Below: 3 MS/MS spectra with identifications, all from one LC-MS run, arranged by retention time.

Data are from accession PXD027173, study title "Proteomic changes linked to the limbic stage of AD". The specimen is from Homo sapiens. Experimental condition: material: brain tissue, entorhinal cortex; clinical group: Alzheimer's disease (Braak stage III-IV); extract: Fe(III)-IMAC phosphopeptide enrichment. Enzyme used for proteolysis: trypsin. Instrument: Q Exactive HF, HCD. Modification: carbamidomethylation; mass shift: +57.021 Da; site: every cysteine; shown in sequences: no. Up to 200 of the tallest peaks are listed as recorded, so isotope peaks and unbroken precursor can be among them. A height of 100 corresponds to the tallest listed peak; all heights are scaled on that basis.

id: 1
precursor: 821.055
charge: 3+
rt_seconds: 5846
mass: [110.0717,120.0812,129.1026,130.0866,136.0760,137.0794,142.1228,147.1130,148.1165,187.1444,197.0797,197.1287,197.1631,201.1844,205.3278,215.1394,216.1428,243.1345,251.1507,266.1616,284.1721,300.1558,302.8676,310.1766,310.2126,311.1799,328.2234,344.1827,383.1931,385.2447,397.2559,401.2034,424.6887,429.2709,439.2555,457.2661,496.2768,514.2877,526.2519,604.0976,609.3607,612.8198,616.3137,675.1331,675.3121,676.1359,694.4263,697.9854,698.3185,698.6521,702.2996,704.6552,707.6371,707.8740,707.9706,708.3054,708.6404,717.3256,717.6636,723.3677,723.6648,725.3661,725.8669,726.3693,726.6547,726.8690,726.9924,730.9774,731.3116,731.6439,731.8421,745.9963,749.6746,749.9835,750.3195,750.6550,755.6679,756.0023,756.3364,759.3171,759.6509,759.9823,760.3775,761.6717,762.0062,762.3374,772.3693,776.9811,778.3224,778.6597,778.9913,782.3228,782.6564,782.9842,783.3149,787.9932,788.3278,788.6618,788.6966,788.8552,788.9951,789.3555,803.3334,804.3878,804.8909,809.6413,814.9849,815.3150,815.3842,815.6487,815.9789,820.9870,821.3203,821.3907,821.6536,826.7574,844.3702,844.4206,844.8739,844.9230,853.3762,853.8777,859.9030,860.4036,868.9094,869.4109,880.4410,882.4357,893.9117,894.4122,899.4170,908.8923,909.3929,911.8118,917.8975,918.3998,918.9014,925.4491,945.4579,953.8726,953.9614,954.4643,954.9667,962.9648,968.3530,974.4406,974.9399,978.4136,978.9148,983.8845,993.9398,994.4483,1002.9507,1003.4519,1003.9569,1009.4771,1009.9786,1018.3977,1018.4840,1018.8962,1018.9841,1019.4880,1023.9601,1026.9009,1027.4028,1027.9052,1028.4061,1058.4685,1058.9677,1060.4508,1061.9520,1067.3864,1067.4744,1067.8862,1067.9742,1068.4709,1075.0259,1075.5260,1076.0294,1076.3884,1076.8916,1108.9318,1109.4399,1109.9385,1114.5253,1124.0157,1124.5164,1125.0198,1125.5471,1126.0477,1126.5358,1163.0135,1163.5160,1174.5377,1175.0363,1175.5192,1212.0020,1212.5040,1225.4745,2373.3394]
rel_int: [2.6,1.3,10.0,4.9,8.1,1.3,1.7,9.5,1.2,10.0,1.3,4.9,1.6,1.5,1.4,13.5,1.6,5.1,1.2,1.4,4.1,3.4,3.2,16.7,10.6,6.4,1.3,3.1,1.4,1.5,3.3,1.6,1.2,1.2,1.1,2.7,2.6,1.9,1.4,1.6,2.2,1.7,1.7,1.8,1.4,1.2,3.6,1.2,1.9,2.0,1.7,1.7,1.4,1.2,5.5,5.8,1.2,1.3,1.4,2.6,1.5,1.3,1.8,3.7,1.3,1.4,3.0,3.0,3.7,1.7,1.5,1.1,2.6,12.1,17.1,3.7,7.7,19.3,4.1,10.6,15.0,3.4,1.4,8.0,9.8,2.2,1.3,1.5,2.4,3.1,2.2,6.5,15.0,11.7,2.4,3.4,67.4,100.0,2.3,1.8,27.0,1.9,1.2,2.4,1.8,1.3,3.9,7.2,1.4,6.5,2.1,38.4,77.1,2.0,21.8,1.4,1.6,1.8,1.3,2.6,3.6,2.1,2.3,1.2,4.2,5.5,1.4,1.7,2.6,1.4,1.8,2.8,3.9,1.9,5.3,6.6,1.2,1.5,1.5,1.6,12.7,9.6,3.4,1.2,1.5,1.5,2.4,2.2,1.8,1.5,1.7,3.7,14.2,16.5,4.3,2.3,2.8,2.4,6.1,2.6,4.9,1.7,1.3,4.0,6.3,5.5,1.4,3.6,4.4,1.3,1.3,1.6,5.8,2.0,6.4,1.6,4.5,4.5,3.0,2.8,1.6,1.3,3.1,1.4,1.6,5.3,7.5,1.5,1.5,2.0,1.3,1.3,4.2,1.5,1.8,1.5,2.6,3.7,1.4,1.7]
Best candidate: LTLEGLEEDDDDRVS[+79.9663]PTVLHK
Certainty: 99%
Annotated peaks:
- y1, 147.1130
- y2, 284.1721
- y3, 397.2559
- y6, 694.4263
- y10^2, 616.3137
- y13^2, 788.8552
- y14^2, 853.3762
- y15^2, 917.8975
- y16^2, 974.4406
- y17^2, 1002.9507
- y18^2, 1067.4744
- y19^2, 1124.0157
- y19^3, 749.6746
- y20^2, 1174.5377
- b2, 215.1394
- b3, 328.2234
- b4, 457.2661
- b5, 514.2877
- y1-H2O, 129.1026
- y1-NH3, 130.0866
- y2-H2O, 266.1616
- y14-H3PO4^2, 804.3878
- y14-H2O^2, 844.3702
- y15-H3PO4^2, 868.9094
- y15-H2O^2, 908.8923
- y15-NH3^2, 909.3929
- y16-H3PO4^2, 925.4491
- y17-H3PO4^2, 953.9614
- y17-H2O^2, 993.9398
- y18-H3PO4^2, 1018.4840
- y18-H2O^2, 1058.4685
- y19-H3PO4^2, 1075.0259
- y20-H3PO4^2, 1125.5471
- b2-H2O, 197.1287
- b3-H2O, 310.2126
- b4-H2O, 439.2555
- b5-H2O, 496.2768
- b6-H2O, 609.3607
- a2, 187.1444
- a4, 429.2709
- parent-NH3^3, 815.3842
- int LEG, 300.1558
- int TLE, 344.1827
- int TLEG, 401.2034
- immonium H, 110.0717
- y1 13C, 148.1165
- b2 13C, 216.1428
- y13^2 13C, 789.3555
- y14-H3PO4^2 13C, 804.8909
- y14-H2O^2 13C, 844.8739
- y14^2 13C, 853.8777
- y15-H3PO4^2 13C, 869.4109
- y15^2 13C, 918.3998
- y15^2 13C2, 918.9014
- y17-H3PO4^2 13C, 954.4643
- y17-H3PO4^2 13C2, 954.9667
- y16^2 13C, 974.9399
- y17-H2O^2 13C, 994.4483
- y17^2 13C, 1003.4519
- y17^2 13C2, 1003.9569
- y18-H3PO4^2 13C, 1018.9841
- y18-H3PO4^2 13C2, 1019.4880
- y18-H2O^2 13C, 1058.9677
- y18^2 13C, 1067.9742
- y18^2 13C2, 1068.4709
- y19-H3PO4^2 13C, 1075.5260
- y19-H3PO4^2 13C2, 1076.0294
- y19^2 13C, 1124.5164
- y19^2 13C2, 1125.0198
- y20-H3PO4^2 13C, 1126.0477
- y20^2 13C, 1175.0363

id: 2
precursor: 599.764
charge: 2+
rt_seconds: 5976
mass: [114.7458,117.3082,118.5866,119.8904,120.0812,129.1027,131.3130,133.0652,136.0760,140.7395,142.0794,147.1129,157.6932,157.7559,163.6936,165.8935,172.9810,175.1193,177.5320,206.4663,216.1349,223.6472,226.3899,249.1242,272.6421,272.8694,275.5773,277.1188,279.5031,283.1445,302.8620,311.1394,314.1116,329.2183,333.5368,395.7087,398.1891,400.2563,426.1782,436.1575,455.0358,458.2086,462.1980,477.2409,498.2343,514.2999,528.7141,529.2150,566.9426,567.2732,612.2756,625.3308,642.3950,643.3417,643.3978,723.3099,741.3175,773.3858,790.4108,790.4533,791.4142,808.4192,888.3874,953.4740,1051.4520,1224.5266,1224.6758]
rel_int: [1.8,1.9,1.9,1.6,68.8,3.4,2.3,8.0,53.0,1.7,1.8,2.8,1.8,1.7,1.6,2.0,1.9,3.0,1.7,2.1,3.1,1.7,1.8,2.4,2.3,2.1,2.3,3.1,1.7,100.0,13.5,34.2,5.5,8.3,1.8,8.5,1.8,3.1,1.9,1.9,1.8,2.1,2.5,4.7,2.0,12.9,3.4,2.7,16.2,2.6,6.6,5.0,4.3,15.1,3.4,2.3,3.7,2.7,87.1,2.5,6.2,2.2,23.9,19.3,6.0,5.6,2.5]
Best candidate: FYFENALS[+79.9663]K
Certainty: 99%
Annotated peaks:
- y1, 147.1129
- y2, 314.1116
- y4, 498.2343
- y5, 612.2756
- y6, 741.3175
- y7, 888.3874
- y8, 1051.4520
- b2, 311.1394
- b3, 458.2086
- y1-H2O, 129.1027
- y2-H3PO4, 216.1349
- y3-H3PO4, 329.2183
- y4-H3PO4, 400.2563
- y5-H3PO4, 514.2999
- y6-H3PO4, 643.3417
- y6-H2O, 723.3099
- y7-H3PO4, 790.4108
- y7-H3PO4^2, 395.7087
- y8-H3PO4, 953.4740
- y8-H3PO4^2, 477.2409
- a2, 283.1445
- int FE-CO, 249.1242
- int FE, 277.1188
- int FENA, 462.1980
- immonium F, 120.0812
- immonium Y, 136.0760
- y7-H3PO4 13C, 791.4142

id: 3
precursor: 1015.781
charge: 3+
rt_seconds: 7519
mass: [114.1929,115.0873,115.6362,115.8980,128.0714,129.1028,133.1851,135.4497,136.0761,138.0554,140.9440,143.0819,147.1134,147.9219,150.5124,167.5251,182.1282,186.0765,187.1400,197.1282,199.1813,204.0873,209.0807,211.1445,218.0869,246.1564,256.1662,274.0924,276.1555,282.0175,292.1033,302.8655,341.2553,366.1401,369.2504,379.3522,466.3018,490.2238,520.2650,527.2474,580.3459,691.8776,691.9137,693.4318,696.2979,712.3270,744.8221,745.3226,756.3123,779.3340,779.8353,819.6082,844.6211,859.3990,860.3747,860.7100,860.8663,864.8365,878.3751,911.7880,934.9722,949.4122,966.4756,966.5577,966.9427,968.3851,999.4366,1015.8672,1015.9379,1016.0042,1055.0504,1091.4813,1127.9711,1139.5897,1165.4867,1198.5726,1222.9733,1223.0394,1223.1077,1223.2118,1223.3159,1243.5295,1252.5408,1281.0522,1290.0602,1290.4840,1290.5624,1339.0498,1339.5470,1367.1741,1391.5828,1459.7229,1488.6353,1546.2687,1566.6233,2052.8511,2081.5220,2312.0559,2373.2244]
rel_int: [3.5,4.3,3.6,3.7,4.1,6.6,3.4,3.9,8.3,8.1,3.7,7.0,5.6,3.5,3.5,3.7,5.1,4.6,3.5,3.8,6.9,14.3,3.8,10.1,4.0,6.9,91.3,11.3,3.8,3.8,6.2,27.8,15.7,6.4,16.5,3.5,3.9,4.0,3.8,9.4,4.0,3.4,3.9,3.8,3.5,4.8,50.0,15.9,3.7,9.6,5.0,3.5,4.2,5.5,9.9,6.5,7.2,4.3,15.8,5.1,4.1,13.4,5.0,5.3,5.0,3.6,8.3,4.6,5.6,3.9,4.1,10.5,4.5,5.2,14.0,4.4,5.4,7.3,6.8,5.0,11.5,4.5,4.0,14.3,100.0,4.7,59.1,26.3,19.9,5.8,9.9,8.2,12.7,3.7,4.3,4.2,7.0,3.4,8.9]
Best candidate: AALIPGGLSDGQFYS[+79.9663]PPESEAGSEEAEEK
Certainty: 90%
Next best: AALIPGGLS[+79.9663]DGQFYSPPESEAGSEEAEEK, probability 10%
The peaks do not settle the modification site.
Annotated peaks (first sequence):
- y1, 147.1134
- y2, 276.1555
- y8, 878.3751
- y9, 949.4122
- y11, 1165.4867
- y13, 1391.5828
- y13^2, 696.2979
- y14, 1488.6353
- y14^2, 744.8221
- y25^2, 1339.0498
- b2, 143.0819
- b3, 256.1662
- b4, 369.2504
- b5, 466.3018
- b7, 580.3459
- b8, 693.4318
- y1-H2O, 129.1028
- y15-H3PO4^2, 779.3340
- y21-H3PO4^2, 1127.9711
- y25-H3PO4^2, 1290.0602
- b15-H3PO4, 1459.7229
- a2, 115.0873
- a4, 341.2553
- int IP, 211.1445
- int PGGLSD, 527.2474
- immonium Y, 136.0761
- y14^2 13C, 745.3226
- y15-H3PO4^2 13C, 779.8353
- y25-H3PO4^2 13C, 1290.5624
- y25^2 13C, 1339.5470